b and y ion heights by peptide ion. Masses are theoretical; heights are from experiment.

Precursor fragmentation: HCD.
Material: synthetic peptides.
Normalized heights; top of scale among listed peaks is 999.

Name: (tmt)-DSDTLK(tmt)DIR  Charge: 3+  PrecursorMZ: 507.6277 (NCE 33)
175.119	120	y1
288.203	999	y2
345.197	30	b1
487.813	70	y6²⁺
547.256	100	b3
559.827	30	b6²⁺
588.843	20	y8²⁺
617.340	789	b7²⁺
648.304	20	b4
673.882	20	b8²⁺

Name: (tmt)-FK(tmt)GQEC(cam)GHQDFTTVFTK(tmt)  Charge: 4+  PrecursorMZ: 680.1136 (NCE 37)
367.752	20	b2²⁺
376.276	220	y1
460.292	30	b4²⁺
468.248	100	b8³⁺
477.323	380	y2
510.934	210	b9³⁺
524.813	70	b5²⁺
549.277	999	b10³⁺
598.300	140	b11³⁺
604.829	70	b6²⁺
624.392	509	y3
631.982	30	b12³⁺
633.339	180	b7²⁺
665.665	20	b13³⁺
701.869	170	b8²⁺
723.460	110	y4
765.898	30	b9²⁺
823.411	80	b10²⁺
896.946	20	b11²⁺
925.556	40	y6
1072.624	10	y7

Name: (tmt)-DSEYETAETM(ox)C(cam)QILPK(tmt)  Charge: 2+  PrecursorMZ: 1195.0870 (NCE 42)
345.197	240	b1
376.276	280	y1
432.229	110	b2
473.328	999	y2
561.272	370	b3
586.413	130	y3
699.497	30	y4
724.335	230	b4
853.378	380	b5
954.425	230	b6
1025.463	160	b7
1154.505	150	b8
1255.553	40	b9